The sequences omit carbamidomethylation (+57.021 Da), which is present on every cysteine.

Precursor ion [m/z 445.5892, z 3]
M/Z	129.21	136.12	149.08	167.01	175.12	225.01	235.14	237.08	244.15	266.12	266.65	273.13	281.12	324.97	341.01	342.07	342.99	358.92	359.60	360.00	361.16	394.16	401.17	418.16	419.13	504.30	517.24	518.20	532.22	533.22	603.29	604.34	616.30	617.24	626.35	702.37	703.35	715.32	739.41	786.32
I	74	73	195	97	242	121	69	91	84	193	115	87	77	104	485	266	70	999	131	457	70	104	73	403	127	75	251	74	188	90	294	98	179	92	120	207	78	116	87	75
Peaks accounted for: y(1) = 175.12, y(2)-NH3 = 273.13, b(3)-H2O = 281.12, b(4)-H2O or y(8)++ = 394.16, y(4) = 418.16, y(4) isotope = 419.13, y(5) = 517.24, y(5) isotope = 518.20, b(5)-NH3 = 532.22, b(5)-NH3 isotope = 533.22, y(6) = 616.30, y(6) isotope = 617.24, b(7)-NH3 = 702.37, b(7)-NH3 isotope = 703.35, y(7) = 715.32, y(8) = 786.32
Peptide call: QGLIHAVVVGADR, very strong
Modified residues: none
Chemical formula: C58H99N19O17
Calculated mass: 1333.7466 Da
Precursor error: -0.6 ppm
Bond coverage: 6 of 12
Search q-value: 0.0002
Protein match: Methylthioribose-1-phosphate isomerase (mtnA, Q113K5)
Taxon: Trichodesmium erythraeum
Precursor neutral mass: 1333.746 Da

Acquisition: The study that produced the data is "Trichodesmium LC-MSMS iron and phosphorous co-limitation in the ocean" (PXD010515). Sample from Trichodesmium erythraeum IMS101. Proteins were digested with trypsin. Mass spectrometer: Orbitrap Fusion. The fragment scans are low resolution (about ±0.5 m/z).